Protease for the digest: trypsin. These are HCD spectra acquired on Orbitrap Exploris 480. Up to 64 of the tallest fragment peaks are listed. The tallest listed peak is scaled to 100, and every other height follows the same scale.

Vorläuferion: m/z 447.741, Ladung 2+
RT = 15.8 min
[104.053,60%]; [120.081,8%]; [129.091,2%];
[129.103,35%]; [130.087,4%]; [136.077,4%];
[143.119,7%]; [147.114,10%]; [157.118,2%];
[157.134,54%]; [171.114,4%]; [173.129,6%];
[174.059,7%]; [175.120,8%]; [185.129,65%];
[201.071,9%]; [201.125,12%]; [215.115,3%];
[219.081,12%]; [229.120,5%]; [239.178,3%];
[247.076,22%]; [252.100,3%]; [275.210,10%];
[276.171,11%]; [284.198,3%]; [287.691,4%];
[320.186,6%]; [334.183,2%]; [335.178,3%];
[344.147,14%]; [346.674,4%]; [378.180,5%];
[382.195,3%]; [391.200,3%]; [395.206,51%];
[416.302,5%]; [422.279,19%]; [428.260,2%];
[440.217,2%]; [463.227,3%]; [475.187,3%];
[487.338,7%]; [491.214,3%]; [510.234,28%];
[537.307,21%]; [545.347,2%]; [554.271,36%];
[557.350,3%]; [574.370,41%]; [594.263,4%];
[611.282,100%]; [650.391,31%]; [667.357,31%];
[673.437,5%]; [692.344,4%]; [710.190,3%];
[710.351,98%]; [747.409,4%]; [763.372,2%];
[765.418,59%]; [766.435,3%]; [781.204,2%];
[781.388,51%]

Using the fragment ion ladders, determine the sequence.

The neutral mass calculated from the precursor m/z 447.741 and charge 2+ is 893.467 Da.

y series from the C-terminal end, starting value H2O + H+ (19.018):
y1 175.120: +156.102 = R
y3 395.206: +220.086 = a gap, perhaps G + Y
y4 510.234: +115.028 = D
y5 611.282: +101.048 = T
y6 710.351: +99.069 = V
y7 781.388: +71.037 = A
From: last y ion; to: whole peptide (MH+); difference: 113.09 = L/I

Reading the b ions from the N-terminus, with a proton (1.007) as the start:
b2 185.129: +184.122 = a gap, perhaps A + L/I
b3 284.198: +99.069 = V

Together the steps give LAVTD[220.086 Da]R, with each open stretch written as its mass. L is written for L/I.

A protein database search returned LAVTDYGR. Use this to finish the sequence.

- YG: calculated 220.085, observed 220.086
Whole peptide: calculated 893.461 Da, measured 893.467.

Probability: 99%
Labelled peaks: 611.282: y5, 710.351: y6, 185.129: b2, 157.134: a2, 781.388: y7, 395.206: y3, 510.234: y4, 201.125: int. VT, 175.120: y1, 143.119: int. AV-CO, 173.129: int. VT-CO, 378.180: y3-NH3, 171.114: int. AV, 692.344: y6-H2O, 136.077: Imm-Y, 346.674: y6-H2O++, 382.195: y7-H2O++, 284.198: b3, 391.200: y7++, 215.115: y2-NH3, 763.372: y7-H2O
Another precursor seems to contribute: MDIDFKK, 2+, precursor 448.73. Ions: 147.114: y1, 247.076: b2, 275.210: y2, 422.279: y3, 475.187: b4, 537.307: y4, 650.391: y5, 765.418: y6